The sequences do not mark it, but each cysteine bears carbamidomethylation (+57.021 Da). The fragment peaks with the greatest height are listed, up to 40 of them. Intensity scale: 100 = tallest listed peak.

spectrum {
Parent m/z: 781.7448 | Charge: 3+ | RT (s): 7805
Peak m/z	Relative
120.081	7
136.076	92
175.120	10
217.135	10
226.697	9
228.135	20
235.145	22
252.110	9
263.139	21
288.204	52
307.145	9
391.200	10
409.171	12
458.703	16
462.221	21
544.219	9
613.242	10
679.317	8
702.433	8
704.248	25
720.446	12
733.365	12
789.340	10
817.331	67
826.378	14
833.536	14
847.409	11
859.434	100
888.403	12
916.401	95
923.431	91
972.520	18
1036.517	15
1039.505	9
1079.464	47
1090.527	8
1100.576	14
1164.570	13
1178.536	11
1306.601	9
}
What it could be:
- HLVGLTVIPDSTAGCVFGVICK	tentative, 60%
- other	tentative, 40%
Interpreted peaks: 120.081 imm. F, 307.145 y2, 702.433 b7-H2O, 720.446 b7, 833.536 b8, 1039.505 y9
Probably co-isolated: HNYECLVYVQLPFM[Oxidation]EDLR (3+), giving 175.120 y1, 252.110 b2, 288.204 y2, 544.219 b4, 704.248 b5, 817.331 b6, 826.378 y6, 916.401 b7, 923.431 y7, 1036.517 y8, 1079.464 b8, 1164.570 y9, 1178.536 b9

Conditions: Sample from Homo sapiens. Conditions of this sample: strain: HEK293T; material: nuclear extract; extract: pull-down with biotinylated G4-containing core promoter DNA; treatment: vehicle (DMSO). The protease here was trypsin. Fragment spectra were generated by HCD and measured on Orbitrap Exploris 480.